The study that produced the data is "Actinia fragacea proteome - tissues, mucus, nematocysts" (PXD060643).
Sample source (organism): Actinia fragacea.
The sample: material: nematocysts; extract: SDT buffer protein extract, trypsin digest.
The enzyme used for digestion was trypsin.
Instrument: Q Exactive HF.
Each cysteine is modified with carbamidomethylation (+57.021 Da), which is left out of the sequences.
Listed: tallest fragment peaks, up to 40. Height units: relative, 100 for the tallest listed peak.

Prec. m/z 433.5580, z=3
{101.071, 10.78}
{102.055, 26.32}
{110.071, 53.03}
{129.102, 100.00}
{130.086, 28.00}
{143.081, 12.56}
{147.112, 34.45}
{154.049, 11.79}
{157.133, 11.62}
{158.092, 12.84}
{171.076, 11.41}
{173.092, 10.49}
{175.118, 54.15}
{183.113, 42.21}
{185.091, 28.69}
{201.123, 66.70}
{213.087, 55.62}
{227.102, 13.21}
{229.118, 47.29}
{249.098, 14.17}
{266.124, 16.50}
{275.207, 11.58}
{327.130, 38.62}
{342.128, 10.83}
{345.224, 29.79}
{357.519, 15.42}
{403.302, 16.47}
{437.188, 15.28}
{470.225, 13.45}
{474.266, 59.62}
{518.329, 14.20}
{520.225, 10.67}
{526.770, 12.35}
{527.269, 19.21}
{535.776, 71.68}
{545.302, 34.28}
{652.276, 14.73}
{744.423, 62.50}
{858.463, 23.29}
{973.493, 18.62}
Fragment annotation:
  147.11 y_1 +K
  275.21 y_2 +K
  403.30 y_3 +K
  518.33 y_4 +D
  744.42 y_6 +PE
  858.46 y_7 +N
  973.49 y_8 +D
  535.78 y_9^2 +P
  357.52 y_9^3
  229.12 b_2 +LD
  129.10 y_1-H2O
  130.09 y_1-NH3
  526.77 y_9-H2O^2
  201.12 a_2
  327.13 int(PDN)
  342.13 int(PED)
  470.23 int(PEDK)
  102.06 imm E
Hits:
- LDPDNPEDKKK (0.99)
Monoisotopic mass: 1297.6514 Da | Mass error: +0.6 ppm | Bonds covered: 8 of 10 | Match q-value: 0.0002 | Residues whose order the peaks leave open: L1-D2, P6-E7